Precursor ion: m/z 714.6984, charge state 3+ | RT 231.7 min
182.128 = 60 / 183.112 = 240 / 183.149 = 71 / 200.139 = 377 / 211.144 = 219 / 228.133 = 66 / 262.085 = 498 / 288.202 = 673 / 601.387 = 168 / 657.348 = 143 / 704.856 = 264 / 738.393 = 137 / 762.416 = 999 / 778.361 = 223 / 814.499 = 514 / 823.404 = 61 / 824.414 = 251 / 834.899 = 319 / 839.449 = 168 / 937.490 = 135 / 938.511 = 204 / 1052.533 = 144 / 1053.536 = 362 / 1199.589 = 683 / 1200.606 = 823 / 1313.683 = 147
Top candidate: TC(+57.02)QDLPIIFDVTHALQNR picked at isotope +1
Est. probability: 0.60
Alternative assignments: TC(+57.02)EDLPIIFDVTHALQNR - 0.30
More than one sequence is compatible with the scan.
Precursor neutral mass: 2141.073 Da (M+1 peak)
Interpreted peaks for the first candidate:
762.416  y13++
1200.606  y10
262.085  b2
1053.536  y9
211.144  LP internal
938.511  y8
839.449  y7
1313.683  y11
657.348  y11++
738.393  y6
183.149  LP-CO internal

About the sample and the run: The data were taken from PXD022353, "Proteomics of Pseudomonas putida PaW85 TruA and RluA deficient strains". The sample was prepared from Pseudomonas putida KT2440. Experimental condition: strain: PaW85 (KT2440 isogenic); material: whole cells; genotype: wild type; medium: M9 glucose + casamino acids; time: mid-log phase. Peptides were generated by digestion with trypsin. For these measurements the instrument was LTQ Orbitrap XL.